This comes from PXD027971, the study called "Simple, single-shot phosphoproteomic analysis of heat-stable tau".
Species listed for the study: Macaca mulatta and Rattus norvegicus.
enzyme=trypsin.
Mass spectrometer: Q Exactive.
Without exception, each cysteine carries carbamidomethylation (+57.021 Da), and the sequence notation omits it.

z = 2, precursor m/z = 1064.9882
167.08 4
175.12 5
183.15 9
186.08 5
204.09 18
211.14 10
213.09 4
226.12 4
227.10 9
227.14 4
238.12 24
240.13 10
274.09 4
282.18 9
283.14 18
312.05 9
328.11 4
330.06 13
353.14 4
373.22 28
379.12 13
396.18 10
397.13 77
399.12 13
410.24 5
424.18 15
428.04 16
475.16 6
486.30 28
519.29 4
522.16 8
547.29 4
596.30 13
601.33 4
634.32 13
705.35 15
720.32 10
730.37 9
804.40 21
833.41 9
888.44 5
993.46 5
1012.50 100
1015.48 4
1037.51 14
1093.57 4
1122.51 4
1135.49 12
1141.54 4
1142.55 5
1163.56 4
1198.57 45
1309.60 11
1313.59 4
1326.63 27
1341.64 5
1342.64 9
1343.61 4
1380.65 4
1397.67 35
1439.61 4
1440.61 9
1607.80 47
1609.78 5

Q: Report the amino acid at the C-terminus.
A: Arginine, i.e. R.

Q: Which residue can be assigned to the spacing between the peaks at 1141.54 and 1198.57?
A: Measured gap 57.03 versus residue mass 57.02: a match to glycine (G).

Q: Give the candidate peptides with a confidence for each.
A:
  DAS(ph)PAPLAQGEPGQEDLPTR	probable, 90%

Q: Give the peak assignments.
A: 175.12 is y1 | 373.22 is y3 | 486.30 is y4 | 601.33 is y5 | 730.37 is y6 | 1012.50 is y9 | 1141.54 is y10 | 1198.57 is y11 | 1326.63 is y12 | 1397.67 is y13 | 1607.80 is y15 | 804.40 is y15(2+) | 888.44 is y17(2+) | 522.16 is b5 | 1309.60 is y12-NH3 | 353.14 is b4-H3PO4 | 424.18 is b5-H3PO4 | 634.32 is b7-H3PO4 | 705.35 is b8-H3PO4 | 833.41 is b9-H3PO4 | 183.15 is int PL-CO | 211.14 is int PL | 227.10 is int EP | 282.18 is int APL | 283.14 is int PGQ | 410.24 is int PLAQ | 596.30 is int PLAQGE | 1142.55 is y10 isotope

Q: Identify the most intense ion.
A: The peak at m/z 1012.50 belongs to y9, i.e. the last 9 residues (PGQEDLPTR), charge 1+.

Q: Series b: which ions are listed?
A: b5.